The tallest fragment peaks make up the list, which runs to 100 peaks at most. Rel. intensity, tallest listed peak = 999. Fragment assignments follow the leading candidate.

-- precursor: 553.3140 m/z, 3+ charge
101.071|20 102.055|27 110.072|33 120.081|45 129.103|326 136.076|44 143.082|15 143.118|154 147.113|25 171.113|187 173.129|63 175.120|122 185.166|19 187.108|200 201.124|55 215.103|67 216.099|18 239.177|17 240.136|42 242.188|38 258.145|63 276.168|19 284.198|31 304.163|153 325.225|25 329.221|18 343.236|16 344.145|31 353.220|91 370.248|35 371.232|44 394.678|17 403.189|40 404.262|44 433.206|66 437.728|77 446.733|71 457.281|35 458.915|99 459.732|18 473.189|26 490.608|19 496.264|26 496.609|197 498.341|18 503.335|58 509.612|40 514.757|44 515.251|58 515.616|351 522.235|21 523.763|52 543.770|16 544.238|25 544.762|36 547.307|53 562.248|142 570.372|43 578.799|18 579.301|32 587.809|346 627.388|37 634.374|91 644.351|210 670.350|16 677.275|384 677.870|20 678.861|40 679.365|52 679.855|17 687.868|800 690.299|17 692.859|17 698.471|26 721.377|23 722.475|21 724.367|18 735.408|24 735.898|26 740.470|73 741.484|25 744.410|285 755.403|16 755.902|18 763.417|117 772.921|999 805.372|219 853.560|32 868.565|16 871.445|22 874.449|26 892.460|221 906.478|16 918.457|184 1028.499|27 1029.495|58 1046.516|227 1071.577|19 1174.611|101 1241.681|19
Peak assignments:
- y1 +R, 175.120
- y2 +E, 304.163
- y3 +E, 433.206
- y4 +E, 562.248
- y5 +D, 677.275
- y6 +K, 805.372
- y6++, 403.189
- y7 +L, 918.457
- y7++, 459.732
- y8 +Q, 1046.516
- y8++, 523.763
- y9 +K, 1174.611
- y9++, 587.809
- y10++ +I, 644.351
- y11++ +S, 687.868
- y11+++, 458.915
- y12++ +L, 744.410
- y12+++, 496.609
- y13++ +G, 772.921
- y13+++, 515.616
- b2 +LG, 171.113
- b3 +L, 284.198
- b4 +S, 371.232
- b7 +IKQ, 740.470
- b8 +L, 853.560
- y4-H2O, 544.238
- y6-NH3++, 394.678
- y8-H2O, 1028.499
- y8-NH3, 1029.495
- y8-H2O++, 514.757
- y8-NH3++, 515.251
- y9-H2O++, 578.799
- y9-NH3++, 579.301
- y11-H2O++, 678.861
- y12-H2O++, 735.408
- y12-NH3++, 735.898
- b4-H2O, 353.220
- a2, 143.118
- a4, 343.236
- parent-H2O+++, 547.307
- internal LS-CO, 173.129
- internal LS, 201.124
- internal GLS-H2O, 240.136
- internal IK, 242.188
- internal GLS, 258.145
- internal SIK, 329.221
- internal IKQ, 370.248
- internal SIKQ, 457.281
- internal KQLK, 498.341
- immonium Q, 101.071
- immonium E, 102.055
- y11-H2O++ isotope, 679.365
Possible sequences:
#1 LGLSIKQLKDEEER, secure, 99%
Modifications: none; Theoretical neutral mass: 1656.9046 Da; Precursor error: +9.4 ppm; Species: Nitratidesulfovibrio vulgaris

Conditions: The study's record names Nitratidesulfovibrio vulgaris str. Hildenborough and Methanococcus maripaludis S2. Conditions of this sample: material: whole cells; medium: CCMA medium, anaerobic, 37 °C; time: stationary phase. Proteolytic enzyme: trypsin. Spectra were acquired by HCD fragmentation; the instrument was Orbitrap Exploris 480.